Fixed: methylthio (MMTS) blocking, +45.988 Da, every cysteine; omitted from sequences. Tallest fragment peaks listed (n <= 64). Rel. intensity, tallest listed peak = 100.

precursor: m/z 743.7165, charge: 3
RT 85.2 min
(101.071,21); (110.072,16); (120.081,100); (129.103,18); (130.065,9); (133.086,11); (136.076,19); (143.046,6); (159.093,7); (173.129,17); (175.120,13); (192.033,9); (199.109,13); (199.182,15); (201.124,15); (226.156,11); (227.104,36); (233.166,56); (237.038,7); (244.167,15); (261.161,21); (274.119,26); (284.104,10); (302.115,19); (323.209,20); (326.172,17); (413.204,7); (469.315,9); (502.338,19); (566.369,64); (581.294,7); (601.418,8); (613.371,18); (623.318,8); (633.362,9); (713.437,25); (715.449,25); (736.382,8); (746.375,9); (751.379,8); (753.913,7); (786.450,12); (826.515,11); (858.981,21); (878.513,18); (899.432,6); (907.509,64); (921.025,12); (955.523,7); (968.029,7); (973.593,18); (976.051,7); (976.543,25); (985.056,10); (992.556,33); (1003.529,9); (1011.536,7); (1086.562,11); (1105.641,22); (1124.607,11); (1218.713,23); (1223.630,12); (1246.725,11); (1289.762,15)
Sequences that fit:
  DWNPPLGLLHMENVPVELR 0.90
Elemental formula: C101H157N27O28S; Monoisotopic mass: 2228.1412 Da; Matched intensity: 22%; Cleavages seen: 9 of 18; Protein match: UPF0651 protein YPL107W, mitochondrial (YPL107W, Q02873); Taxon: Saccharomyces cerevisiae
Peak annotations: 110.072 is Imm-H, 159.093 is Imm-W, 175.120 is y1, 274.119 is a2, 284.104 is b2-H2O, 302.115 is b2, 326.172 is int(PVE), 613.371 is y5, 753.913 is y13++, 858.981 is y15++, 907.509 is y16++, 955.523 is y8, 1086.562 is y9, 1223.630 is y10
Probably co-isolated: FLQSIVDHALINYNVLITR (3+), giving 261.161 is b2, 502.338 is y4, 715.449 is y6, 878.513 is y7, 992.556 is y8, 1011.536 is b9, 1105.641 is y9, 1289.762 is y11

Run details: The biological source of the sample is Saccharomyces cerevisiae. Proteins were subjected to digestion with trypsin.